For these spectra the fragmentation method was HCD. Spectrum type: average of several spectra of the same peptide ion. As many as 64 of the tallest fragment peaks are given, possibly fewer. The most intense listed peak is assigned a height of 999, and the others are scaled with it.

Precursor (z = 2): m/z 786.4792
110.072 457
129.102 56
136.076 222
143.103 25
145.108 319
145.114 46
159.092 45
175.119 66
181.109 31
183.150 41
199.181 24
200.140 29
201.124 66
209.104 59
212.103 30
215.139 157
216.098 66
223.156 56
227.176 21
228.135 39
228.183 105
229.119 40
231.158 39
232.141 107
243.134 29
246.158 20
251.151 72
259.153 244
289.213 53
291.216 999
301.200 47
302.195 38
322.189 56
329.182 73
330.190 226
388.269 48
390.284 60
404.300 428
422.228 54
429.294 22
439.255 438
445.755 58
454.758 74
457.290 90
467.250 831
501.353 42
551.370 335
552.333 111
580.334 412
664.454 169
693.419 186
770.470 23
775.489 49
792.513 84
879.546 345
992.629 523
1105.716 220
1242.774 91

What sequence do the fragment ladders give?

The precursor appears at m/z 786.4792 with charge 2+; its neutral mass is 1570.944 Da.

y ladder, starting at 19.018 for water plus a proton, read from the C-terminus:
y1 291.216: +272.198 = K(+144.10)
y2 404.300: +113.084 = L/I
y3 551.370: +147.070 = F
y4 664.454: +113.084 = L/I
y5 792.513: +128.059 = Q
y6 879.546: +87.033 = S
y7 992.629: +113.083 = L/I
y8 1105.716: +113.087 = L/I
y9 1242.774: +137.058 = H
Remaining mass between the last y ion and MH+: 329.18 = a gap consistent with A + N, or G + Q, after taking off the terminal +144.10

The b-ion series, read from the N-terminus, with a start of 1.007 (one proton):
b1 259.153: +258.146 = N with the terminal +144.10
b2 330.190: +71.037 = A
b3 467.250: +137.060 = H
b4 580.334: +113.084 = L/I
b5 693.419: +113.085 = L/I

matched_peptide = [iTRAQ4plex]-NAHILSQLFLK[iTRAQ4plex]; calculated_mass = 1570.944 Da. These steps cannot tell L from I.

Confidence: almost certain
Assigned peaks: 291.216: y1; 404.300: y2; 551.370: y3; 664.454: y4; 792.513: y5; 879.546: y6; 992.629: y7; 1105.716: y8; 1242.774: y9; 259.153: b1; 330.190: b2; 467.250: b3; 580.334: b4; 693.419: b5; 454.758: b7 2+; 775.489: y5-NH3; 445.755: b7-H2O 2+; 231.158: a1; 302.195: a2; 439.255: a3; 552.333: a4; 181.109: internal AH-CO; 199.181: internal IL-CO; 201.124: internal LS; 209.104: internal AH; 216.098: internal SQ; 223.156: internal HI-CO; 227.176: internal IL; 251.151: internal HI; 322.189: internal AHI; 329.182: internal LSQ; 110.072: immonium H; 145.108: cleaved tag